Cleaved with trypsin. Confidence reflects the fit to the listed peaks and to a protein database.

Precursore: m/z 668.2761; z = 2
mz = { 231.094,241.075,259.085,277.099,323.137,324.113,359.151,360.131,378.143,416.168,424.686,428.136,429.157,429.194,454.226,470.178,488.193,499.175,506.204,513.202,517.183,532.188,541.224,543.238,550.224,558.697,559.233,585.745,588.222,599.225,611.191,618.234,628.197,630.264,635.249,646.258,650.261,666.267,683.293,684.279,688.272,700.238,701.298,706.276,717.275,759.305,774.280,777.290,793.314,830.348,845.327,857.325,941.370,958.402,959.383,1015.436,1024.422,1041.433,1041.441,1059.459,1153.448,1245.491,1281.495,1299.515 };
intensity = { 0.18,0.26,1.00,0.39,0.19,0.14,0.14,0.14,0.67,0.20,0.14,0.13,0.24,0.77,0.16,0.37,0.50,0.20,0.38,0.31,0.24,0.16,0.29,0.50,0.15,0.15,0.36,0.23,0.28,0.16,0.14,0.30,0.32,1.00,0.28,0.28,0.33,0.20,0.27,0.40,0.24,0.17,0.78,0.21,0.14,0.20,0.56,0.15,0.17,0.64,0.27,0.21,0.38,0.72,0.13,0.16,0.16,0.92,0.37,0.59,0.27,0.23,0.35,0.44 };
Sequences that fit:
- ALEDNSAEQTEE: 0.99
Molecular formula: C52H82N14O27
Theoretical neutral mass: 1334.5474 Da
Backbone bonds with an ion: 7 of 11
Neutral mass: 1334.538 Da
Residues whose order the peaks leave open: A1-D4
Ion assignments:
ion	m/z
y2+ +EE	277.099
y3+ +T	378.143
y4+ +Q	506.204
y5+ +E	635.249
y6+ +A	706.276
y7+ +S	793.314
b4+	429.194
b5+ +N	543.238
b6+ +S	630.264
b7+ +A	701.298
b8+ +E	830.348
b9+ +Q	958.402
b10+ +T	1059.459
y2-H2O+	259.085
y3-H2O+	360.131
y4-H2O+	488.193
y5-NH3+	618.234
y6-H2O+	688.272
b7-H2O+	683.293
b7-NH3+	684.279
b9-NH3+	941.370
b10-H2O+	1041.441
internal-TE	231.094
internal-EQT	359.151